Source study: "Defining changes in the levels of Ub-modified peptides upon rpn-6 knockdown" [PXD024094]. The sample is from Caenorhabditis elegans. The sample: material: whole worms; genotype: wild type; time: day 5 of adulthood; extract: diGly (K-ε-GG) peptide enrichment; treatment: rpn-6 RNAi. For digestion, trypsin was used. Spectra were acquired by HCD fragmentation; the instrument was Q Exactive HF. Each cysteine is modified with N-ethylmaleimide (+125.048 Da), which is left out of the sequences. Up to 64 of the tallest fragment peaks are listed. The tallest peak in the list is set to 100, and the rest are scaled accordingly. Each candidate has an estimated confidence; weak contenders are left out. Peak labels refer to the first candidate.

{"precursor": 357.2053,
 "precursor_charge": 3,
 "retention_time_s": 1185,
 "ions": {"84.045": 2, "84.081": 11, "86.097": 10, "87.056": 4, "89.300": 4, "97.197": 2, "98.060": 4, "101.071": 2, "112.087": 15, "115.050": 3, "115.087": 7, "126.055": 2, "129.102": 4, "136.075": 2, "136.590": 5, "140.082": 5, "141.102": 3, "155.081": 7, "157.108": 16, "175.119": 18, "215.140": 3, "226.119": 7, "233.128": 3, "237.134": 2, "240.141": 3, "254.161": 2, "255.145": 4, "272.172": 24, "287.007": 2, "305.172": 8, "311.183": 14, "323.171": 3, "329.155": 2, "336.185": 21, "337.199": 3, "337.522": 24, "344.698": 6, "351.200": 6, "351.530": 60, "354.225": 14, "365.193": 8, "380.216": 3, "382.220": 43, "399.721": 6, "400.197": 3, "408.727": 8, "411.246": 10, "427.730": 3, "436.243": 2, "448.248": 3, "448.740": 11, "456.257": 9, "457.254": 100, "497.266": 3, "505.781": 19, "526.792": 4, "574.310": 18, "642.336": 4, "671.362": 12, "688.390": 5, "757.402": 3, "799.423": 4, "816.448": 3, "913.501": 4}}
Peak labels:
  175.119 y1 +R
  272.172 y2 +P
  136.590 y2²⁺
  688.390 y5 +PYR
  344.698 y5²⁺
  380.216 y6²⁺ +A
  816.448 y7 +G
  408.727 y7²⁺
  913.501 y8 +P
  457.254 y8²⁺
  305.172 y8³⁺
  254.161 b2 +RP
  311.183 b3 +G
  382.220 b4 +A
  240.141 b5²⁺ +P
  642.336 b6 +Y
  399.721 b7²⁺ +R
  448.248 b8²⁺ +P
  157.108 y1-H2O
  255.145 y2-NH3
  411.246 y3-NH3
  574.310 y4-NH3
  671.362 y5-NH3
  336.185 y5-NH3²⁺
  799.423 y7-NH3
  448.740 y8-NH3²⁺
  237.134 b2-NH3
  365.193 b4-NH3
  354.225 a4
  351.200 parent-H2O³⁺
  351.530 parent-NH3³⁺
  155.081 internal PG
  226.119 internal PGA
  323.171 internal PGAP
  112.087 imm. R-NH3
  136.075 imm. Y
Possible peptides:
#1 RPGAPYRPR (confidence 99%)
Mods: none
Elemental formula: C47H76N18O11
Calculated monoisotopic mass: 1068.5941 Da
Precursor mass error: -0.0 ppm
Explained intensity: 77%
Bonds covered: 8 of 8
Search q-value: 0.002
Protein: Protein CDV3 homolog (CELE_F42A10.5, Q20310)
Position in protein: 144-152
Neutral mass: 1068.594 Da